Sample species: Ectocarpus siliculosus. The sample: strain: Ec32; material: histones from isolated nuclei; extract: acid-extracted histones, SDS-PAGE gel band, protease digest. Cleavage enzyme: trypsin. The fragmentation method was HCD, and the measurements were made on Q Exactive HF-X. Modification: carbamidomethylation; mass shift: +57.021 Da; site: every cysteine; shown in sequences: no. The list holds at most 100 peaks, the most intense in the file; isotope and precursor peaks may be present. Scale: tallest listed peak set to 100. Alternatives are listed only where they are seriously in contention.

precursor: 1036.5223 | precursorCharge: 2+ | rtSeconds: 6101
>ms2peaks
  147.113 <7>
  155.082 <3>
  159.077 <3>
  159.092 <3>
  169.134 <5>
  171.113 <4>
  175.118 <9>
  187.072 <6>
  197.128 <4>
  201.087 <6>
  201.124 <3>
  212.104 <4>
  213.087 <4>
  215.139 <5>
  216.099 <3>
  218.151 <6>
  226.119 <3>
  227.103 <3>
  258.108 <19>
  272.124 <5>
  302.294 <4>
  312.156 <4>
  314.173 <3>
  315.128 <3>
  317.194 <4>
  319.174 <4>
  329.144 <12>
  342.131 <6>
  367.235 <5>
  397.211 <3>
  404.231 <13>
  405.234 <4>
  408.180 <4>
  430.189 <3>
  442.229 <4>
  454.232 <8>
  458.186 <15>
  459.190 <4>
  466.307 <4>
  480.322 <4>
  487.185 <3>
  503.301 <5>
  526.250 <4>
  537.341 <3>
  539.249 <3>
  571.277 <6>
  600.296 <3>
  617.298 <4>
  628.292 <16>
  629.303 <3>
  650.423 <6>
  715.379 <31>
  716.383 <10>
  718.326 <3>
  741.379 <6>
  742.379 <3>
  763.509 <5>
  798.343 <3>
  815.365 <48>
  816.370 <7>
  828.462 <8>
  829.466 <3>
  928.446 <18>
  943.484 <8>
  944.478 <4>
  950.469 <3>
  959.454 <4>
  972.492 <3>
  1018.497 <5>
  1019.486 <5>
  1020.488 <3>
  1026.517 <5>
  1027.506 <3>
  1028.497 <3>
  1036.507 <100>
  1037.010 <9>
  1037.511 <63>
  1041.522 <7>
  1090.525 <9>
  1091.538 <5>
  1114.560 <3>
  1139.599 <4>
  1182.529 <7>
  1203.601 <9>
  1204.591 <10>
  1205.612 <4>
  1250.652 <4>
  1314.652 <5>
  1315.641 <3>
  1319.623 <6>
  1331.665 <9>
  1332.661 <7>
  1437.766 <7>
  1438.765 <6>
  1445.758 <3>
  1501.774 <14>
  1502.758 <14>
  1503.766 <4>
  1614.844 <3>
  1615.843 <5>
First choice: DAAAELGIQLM(ox)DLPDVWAK
Confidence in the match: very high, 99%
Calculated monoisotopic mass: 2071.0296 Da | Error: +0.2 ppm | Share of listed intensity explained: 37% | Backbone bonds with an ion: 16 of 18 | Species: Ectocarpus siliculosus | Observed mass: 2071.030 Da | Stretches of unproven order: D1-A2, P14-D15
Assigned peaks:
m/z 147.11: y1
m/z 218.15: y2
m/z 404.23: y3
m/z 503.30: y4
m/z 715.38: y6
m/z 828.46: y7
m/z 943.48: y8
m/z 1090.53: y9
m/z 1203.60: y10
m/z 1331.67: y11
m/z 1501.77: y13
m/z 1614.84: y14
m/z 187.07: b2
m/z 258.11: b3
m/z 329.14: b4
m/z 458.19: b5
m/z 571.28: b6
m/z 628.29: b7
m/z 741.38: b8
m/z 201.12: y2-17
m/z 1314.65: y11-17
m/z 1437.77: y13-64
m/z 159.08: a2
m/z 600.30: a7
m/z 1027.51: p-18^2
m/z 272.12: internal AAE
m/z 312.16: internal PDV
m/z 314.17: internal AEL
m/z 159.09: immonium W
m/z 405.23: y3+i
m/z 459.19: b5+i
m/z 716.38: y6+i
m/z 742.38: b8+i
m/z 829.47: y7+i
m/z 1091.54: y9+i
m/z 1332.66: y11+i
m/z 1438.77: y13-64+i
m/z 1615.84: y14+i